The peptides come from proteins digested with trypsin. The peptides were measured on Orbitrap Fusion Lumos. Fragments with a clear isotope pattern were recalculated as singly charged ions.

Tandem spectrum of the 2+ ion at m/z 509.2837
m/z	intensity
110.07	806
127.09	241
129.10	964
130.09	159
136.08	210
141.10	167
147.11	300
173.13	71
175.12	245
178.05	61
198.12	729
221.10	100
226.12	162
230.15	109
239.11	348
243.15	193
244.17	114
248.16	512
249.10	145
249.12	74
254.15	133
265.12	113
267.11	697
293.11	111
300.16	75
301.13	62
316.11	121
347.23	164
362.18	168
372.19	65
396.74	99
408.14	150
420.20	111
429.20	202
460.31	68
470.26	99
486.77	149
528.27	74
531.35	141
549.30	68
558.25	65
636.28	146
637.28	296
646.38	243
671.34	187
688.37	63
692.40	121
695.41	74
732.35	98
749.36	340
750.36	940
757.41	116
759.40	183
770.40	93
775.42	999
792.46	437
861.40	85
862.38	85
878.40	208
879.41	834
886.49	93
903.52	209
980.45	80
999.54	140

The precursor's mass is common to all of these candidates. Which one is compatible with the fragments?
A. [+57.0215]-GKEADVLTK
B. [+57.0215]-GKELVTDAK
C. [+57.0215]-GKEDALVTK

Answer: C
The number of matched b and y ions is 10 for A, 6 for B and 13 for C.

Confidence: strong
Ions assigned: y(1)-H2O = 129.10 | y(1)-NH3 = 130.09 | y(1) = 147.11 | b(2)-NH3 = 226.12 | y(2)-H2O = 230.15 | b(2) = 243.15 | y(2) = 248.16 | int. DAL = 300.16 | int. EDA = 316.11 | y(3) = 347.23 | b(3) = 372.19 | int. EDAL = 429.20 | y(4) = 460.31 | y(5) = 531.35 | b(5) = 558.25 | y(6) = 646.38 | b(6) = 671.34 | y(7)-H2O = 757.41 | b(7) = 770.40 | y(7) = 775.42 | y(8)-NH3 = 886.49 | y(8) = 903.52